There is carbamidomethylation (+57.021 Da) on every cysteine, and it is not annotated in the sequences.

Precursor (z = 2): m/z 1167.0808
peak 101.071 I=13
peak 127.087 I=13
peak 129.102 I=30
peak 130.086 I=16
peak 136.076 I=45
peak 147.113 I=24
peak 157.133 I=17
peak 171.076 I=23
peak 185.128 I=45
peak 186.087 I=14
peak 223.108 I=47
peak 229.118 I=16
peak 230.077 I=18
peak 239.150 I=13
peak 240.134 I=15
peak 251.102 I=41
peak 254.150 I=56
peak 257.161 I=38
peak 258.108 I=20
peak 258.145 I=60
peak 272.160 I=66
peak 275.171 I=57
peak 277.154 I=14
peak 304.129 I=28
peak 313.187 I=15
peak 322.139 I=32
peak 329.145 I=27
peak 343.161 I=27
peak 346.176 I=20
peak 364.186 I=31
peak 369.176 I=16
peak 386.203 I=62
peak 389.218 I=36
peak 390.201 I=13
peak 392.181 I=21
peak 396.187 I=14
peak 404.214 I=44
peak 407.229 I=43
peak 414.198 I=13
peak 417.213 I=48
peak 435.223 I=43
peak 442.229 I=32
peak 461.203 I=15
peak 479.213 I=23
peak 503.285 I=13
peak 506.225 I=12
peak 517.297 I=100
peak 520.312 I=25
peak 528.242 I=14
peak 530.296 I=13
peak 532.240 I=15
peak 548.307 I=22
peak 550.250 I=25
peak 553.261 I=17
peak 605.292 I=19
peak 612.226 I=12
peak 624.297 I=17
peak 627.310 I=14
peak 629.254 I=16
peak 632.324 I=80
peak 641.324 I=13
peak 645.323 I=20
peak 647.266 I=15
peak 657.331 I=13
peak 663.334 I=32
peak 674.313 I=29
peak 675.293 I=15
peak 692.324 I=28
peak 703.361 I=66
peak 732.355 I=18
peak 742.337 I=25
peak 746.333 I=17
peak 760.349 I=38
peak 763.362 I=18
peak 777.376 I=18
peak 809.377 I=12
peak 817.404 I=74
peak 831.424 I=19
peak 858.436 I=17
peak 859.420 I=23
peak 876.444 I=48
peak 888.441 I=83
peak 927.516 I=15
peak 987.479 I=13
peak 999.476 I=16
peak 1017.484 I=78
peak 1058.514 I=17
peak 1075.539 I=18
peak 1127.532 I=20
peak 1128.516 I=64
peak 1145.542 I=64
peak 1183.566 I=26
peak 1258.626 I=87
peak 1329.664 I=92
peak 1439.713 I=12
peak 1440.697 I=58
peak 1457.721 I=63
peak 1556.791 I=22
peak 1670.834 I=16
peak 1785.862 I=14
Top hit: LASYLDNVQALQEANADLEQK
ID confidence: confident, 99%
Calculated mass: 2332.1547 Da | Intensity explained: 81% | Backbone bonds with an ion: 19 of 20 | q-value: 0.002 | Protein: Keratin, type I cytoskeletal 25 (Krt25, Q8VCW2) | Precursor neutral mass: 2332.147 Da
Marked peaks: 101.071 = Q immonium | 129.102 = y1-H2O | 130.086 = y1-NH3 | 136.076 = Y immonium | 147.113 = y1 | 157.133 = a2 | 185.128 = b2 | 186.087 = int(AN) | 223.108 = int(SY-CO) | 229.118 = int(LD) | 230.077 = int(DN) | 251.102 = int(SY) | 254.150 = b3-H2O | 257.161 = y2-H2O | 258.108 = int(QE) | 258.145 = y2-NH3 | 272.160 = b3 | 275.171 = y2 | 277.154 = int(YL) | 304.129 = int(ASY-H2O) | 313.187 = int(QAL) | 322.139 = int(ASY) | 329.145 = int(DNV) | 343.161 = int(LDN) | 346.176 = int(SYL-H2O) | 364.186 = int(SYL) | 386.203 = y3-H2O | 392.181 = int(YLD) | 404.214 = y3 | 407.229 = a4 | 414.198 = int(NADL) | 417.213 = b4-H2O | 435.223 = b4 | 442.229 = int(LDNV) | 479.213 = int(SYLD) | 506.225 = int(YLDN) | 517.297 = y4 | 520.312 = a5 | 530.296 = b5-H2O | 548.307 = b5 | 632.324 = y5 | 645.323 = b6-H2O | 663.334 = b6 | 703.361 = y6 | 760.349 = b7-NH3 | 777.376 = b7 | 817.404 = y7 | 858.436 = b8-H2O | 859.420 = b8-NH3 | 876.444 = b8 | 888.441 = y8 | 987.479 = b9-NH3 | 999.476 = y9-H2O | 1017.484 = y9 | 1058.514 = b10-NH3 | 1075.539 = b10 | 1127.532 = y10-H2O | 1128.516 = y10-NH3 | 1145.542 = y10 | 1258.626 = y11 | 1329.664 = y12 | 1439.713 = y13-H2O | 1440.697 = y13-NH3 | 1457.721 = y13 | 1556.791 = y14 | 1670.834 = y15 | 1785.862 = y16

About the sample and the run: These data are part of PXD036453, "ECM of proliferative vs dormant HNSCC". The study covers Homo sapiens and Mus musculus. Conditions of this sample: strain: HEp3; material: tumor xenograft; health: head and neck squamous cell carcinoma; tumor state: dormant; extract: decellularized ECM-enriched insoluble fraction. Digestion protease: trypsin. Which instrument? LTQ Orbitrap Velos.